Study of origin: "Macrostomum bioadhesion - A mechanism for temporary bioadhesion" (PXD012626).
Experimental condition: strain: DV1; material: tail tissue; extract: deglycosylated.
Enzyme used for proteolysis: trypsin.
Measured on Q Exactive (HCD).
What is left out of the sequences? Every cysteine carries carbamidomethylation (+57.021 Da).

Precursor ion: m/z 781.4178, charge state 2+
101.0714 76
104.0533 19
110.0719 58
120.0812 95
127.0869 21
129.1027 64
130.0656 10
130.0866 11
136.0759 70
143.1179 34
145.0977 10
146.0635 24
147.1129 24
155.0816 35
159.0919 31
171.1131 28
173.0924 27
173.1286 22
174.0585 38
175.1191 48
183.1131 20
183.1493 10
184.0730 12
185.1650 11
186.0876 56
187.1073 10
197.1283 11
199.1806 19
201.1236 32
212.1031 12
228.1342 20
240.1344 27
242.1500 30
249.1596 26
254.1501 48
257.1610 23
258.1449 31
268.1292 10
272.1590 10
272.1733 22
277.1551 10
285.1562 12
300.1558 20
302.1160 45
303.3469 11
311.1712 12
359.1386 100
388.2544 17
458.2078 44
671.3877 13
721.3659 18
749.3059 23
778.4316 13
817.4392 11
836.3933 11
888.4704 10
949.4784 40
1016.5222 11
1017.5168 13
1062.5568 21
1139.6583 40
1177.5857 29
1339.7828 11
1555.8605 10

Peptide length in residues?
The peptide has 14 residues.

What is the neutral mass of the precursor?
The calculation (m/z − 1.00728) × 2 returns 1560.821 Da.

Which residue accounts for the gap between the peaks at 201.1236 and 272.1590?
The residue matching the gap of 71.0354 is alanine (A), residue mass 71.0371.

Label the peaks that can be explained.
a2 173.1286
y1 175.1191
b2-H2O 183.1131
b2 201.1236
b3-H2O 254.1501
b3 272.1590
y6 721.3659
y7 836.3933
y8 949.4784
y9 1062.5568
y10 1177.5857

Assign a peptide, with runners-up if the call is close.
ISALDIIDCVSSLR
Certainty: very high, 99%

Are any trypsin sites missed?
No site was missed.

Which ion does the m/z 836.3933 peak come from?
m/z: 836.3933 | Ion: y7 | Description: the last 7 residues (DCVSSLR), charge 1+

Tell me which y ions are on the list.
y1, y6, y7, y8, y9 and y10.